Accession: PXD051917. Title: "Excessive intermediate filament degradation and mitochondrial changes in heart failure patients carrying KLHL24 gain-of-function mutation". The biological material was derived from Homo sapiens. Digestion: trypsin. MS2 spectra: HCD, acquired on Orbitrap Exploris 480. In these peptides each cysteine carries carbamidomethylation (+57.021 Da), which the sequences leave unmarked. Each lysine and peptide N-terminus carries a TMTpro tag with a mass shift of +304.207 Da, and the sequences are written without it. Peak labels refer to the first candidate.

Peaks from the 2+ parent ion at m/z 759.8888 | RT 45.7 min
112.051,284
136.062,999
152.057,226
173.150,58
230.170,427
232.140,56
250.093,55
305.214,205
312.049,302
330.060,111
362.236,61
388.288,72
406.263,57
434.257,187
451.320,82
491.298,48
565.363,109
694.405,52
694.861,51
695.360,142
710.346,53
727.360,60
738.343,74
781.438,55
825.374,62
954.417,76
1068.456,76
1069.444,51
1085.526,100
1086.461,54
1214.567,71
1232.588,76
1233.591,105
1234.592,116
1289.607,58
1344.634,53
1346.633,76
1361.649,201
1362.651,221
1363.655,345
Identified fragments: 305.21 whole tag; 406.26 a1; 434.26 b1; 451.32 y1; 565.36 y2; 694.41 y3; 710.35 a4; 738.34 b4; 781.44 y4; 825.37 b5; 954.42 b6; 1068.46 b7; 1085.53 y7
Leading candidate: ESGCSENK (confidence 99%)
Theoretical neutral mass: 1517.7641 Da; Precursor mass error: -0.7 ppm; Cleavages seen: 5 of 7; Source protein: G protein-regulated inducer of neurite outgrowth 3 (GPRIN3, Q6ZVF9); Residues: 241-248; Organism: Homo sapiens; Precursor neutral mass: 1517.763 Da; Order not shown by the fragments: S2-C4